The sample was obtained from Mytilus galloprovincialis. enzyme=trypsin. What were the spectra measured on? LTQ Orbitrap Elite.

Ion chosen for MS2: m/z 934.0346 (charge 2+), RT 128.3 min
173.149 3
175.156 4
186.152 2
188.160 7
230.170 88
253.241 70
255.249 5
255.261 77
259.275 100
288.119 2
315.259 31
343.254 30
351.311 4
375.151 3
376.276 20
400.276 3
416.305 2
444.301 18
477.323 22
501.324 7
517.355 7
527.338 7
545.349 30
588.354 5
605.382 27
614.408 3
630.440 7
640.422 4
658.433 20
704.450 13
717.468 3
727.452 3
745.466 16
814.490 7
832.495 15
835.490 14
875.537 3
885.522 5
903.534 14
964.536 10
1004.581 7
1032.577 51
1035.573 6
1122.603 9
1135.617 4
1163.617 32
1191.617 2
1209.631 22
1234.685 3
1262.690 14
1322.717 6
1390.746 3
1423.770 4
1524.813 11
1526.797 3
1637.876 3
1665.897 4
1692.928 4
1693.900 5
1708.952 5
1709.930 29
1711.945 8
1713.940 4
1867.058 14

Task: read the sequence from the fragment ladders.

Precursor: m/z 934.0346; charge: 2+; neutral mass: 1866.055 Da.

For the y series, read from the C-terminus and start from water plus a proton (19.018):
y1 376.276: +357.258 = K(+229.16)
y2 477.323: +101.047 = T
y3 605.382: +128.059 = Q
y4 704.450: +99.068 = V
y5 835.490: +131.040 = M
y6 964.536: +129.046 = E
y7 1035.573: +71.037 = A
y8 1122.603: +87.030 = S
y9 1209.631: +87.028 = S
y10 1322.717: +113.086 = L/I
y11 1423.770: +101.053 = T
y12 1524.813: +101.043 = T
MH+ exceeds the last y ion by 342.25, corresponding to L/I with the terminal +229.16

Here is the b series, read from the N-terminus and starting from a proton (1.007):
b1 343.254: +342.247 = L/I with the terminal +229.16
b2 444.301: +101.047 = T
b3 545.349: +101.048 = T
b4 658.433: +113.084 = L/I
b5 745.466: +87.033 = S
b6 832.495: +87.029 = S
b7 903.534: +71.039 = A
b8 1032.577: +129.043 = E
b9 1163.617: +131.040 = M
b10 1262.690: +99.073 = V
b11 1390.746: +128.056 = Q
Gap from the last b ion to MH+ - H2O: 458.31 = a gap that could be K(+229.16) + T

The peptide [TMT6plex]-ITTLSSAEMVQTK[TMT6plex] is the match, with a theoretical mass of 1866.054 Da. The mass differences alone cannot distinguish L from I.

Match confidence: 0.99
Annotation: cleaved tag at 230.170 | SAE internal at 288.119 | a1 at 315.259 | b1 at 343.254 | SSAE internal at 375.151 | y1 at 376.276 | a2 at 416.305 | b2 at 444.301 | y2 at 477.323 | a3 at 517.355 | b3-H2O at 527.338 | b3 at 545.349 | y3-NH3 at 588.354 | y3 at 605.382 | a4 at 630.440 | b4-H2O at 640.422 | b4 at 658.433 | y4 at 704.450 | a5 at 717.468 | b5-H2O at 727.452 | b5 at 745.466 | b6-H2O at 814.490 | b6 at 832.495 | y5 at 835.490 | a7 at 875.537 | b7-H2O at 885.522 | b7 at 903.534 | y6 at 964.536 | a8 at 1004.581 | b8 at 1032.577 | y7 at 1035.573 | y8 at 1122.603 | a9 at 1135.617 | b9 at 1163.617 | y9-H2O at 1191.617 | y9 at 1209.631 | a10 at 1234.685 | b10 at 1262.690 | y10 at 1322.717 | b11 at 1390.746 | y11 at 1423.770 | y12 at 1524.813 | parent at 1867.058